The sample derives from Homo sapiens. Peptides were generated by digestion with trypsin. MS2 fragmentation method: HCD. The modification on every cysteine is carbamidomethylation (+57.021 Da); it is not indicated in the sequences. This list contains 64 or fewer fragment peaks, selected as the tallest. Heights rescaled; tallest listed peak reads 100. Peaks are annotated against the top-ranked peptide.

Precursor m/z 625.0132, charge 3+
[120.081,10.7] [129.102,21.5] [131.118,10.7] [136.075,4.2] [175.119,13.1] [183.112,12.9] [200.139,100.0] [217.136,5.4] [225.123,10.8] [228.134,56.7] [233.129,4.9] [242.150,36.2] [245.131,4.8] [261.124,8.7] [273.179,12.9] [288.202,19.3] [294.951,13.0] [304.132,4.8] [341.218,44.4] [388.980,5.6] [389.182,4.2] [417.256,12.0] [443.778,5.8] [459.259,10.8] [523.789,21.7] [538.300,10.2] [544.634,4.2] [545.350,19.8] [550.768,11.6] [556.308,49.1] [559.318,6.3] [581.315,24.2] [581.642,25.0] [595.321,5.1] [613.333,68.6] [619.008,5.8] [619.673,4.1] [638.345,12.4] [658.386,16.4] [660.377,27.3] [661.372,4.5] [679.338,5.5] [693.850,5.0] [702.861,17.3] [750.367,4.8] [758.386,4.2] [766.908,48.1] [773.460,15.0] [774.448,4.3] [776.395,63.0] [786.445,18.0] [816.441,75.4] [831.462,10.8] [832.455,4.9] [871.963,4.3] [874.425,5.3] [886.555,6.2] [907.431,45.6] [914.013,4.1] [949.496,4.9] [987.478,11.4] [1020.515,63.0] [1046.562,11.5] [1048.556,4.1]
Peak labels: y1 +R (175.119); y3 +KN (417.256); y4 +K (545.350); y4++ (273.179); y5 +D (660.377); y6 +L (773.460); y7 +L (886.555); y7++ (443.778); y10++ +MEE (638.345); y11++ +E (702.861); y12++ +K (766.908); y13++ +V (816.441); y13+++ (544.634); b2 +IQ (242.150); b3 +V (341.218); b8 (987.478); y11-H2O++ (693.850); y12-NH3++ (758.386); y14-NH3++ (871.963); b2-NH3 (225.123); precursor-H2O+++ (619.008)
Candidate peptides: {"IQVKEMEELLDKKNR": "99%"}
Formula: C80H141N23O26S
Cleavages seen: 10 of 14
Neutral mass: 1872.018 Da